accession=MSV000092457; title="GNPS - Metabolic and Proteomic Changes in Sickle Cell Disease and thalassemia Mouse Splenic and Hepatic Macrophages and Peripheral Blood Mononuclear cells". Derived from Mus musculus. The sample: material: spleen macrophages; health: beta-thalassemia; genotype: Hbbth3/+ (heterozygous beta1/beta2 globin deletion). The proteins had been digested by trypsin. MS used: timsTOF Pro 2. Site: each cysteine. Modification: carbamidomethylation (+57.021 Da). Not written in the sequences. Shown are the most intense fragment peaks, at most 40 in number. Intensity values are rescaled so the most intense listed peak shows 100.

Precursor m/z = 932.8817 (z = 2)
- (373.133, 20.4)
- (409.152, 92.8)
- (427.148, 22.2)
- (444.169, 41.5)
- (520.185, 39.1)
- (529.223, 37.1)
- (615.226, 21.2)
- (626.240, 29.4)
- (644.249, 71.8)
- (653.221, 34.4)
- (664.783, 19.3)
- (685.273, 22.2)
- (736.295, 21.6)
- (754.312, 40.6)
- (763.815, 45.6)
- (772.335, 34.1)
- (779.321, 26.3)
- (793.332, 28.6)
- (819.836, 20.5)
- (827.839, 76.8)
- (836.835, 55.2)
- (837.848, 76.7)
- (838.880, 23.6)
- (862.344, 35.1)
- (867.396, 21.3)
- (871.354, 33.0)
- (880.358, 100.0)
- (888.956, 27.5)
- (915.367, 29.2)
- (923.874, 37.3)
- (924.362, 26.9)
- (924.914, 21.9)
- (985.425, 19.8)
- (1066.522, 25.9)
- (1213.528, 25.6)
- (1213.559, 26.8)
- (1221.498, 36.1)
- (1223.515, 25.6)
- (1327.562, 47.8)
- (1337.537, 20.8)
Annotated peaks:
- int(EQD), 373.13
- y4, 409.15
- int(AEQD), 444.17
- y5-H2O, 520.19
- b5, 529.22
- b6-H2O, 626.24
- b6, 644.25
- y6, 653.22
- b14-NH3++, 763.82
- b14++, 772.34
- b15-H2O++, 827.84
- b15++, 836.84
- b16-H2O++, 871.35
- b16++, 880.36
- prec-H2O++, 923.87
- prec-NH3++, 924.36
- y11, 1221.50
- b12, 1327.56
First choice: EAAEQDPDKDIDESESS (99%)
Elemental formula: C73H113N19O38
Calculated monoisotopic mass: 1863.7494 Da
Precursor error: -0.3 ppm
Source protein: Crooked neck-like protein 1 (Crnkl1, P63154)
Organism: Mus musculus
Specificity: one end was not made by the enzyme
Order not shown by the fragments: E1-Q5, P7-I11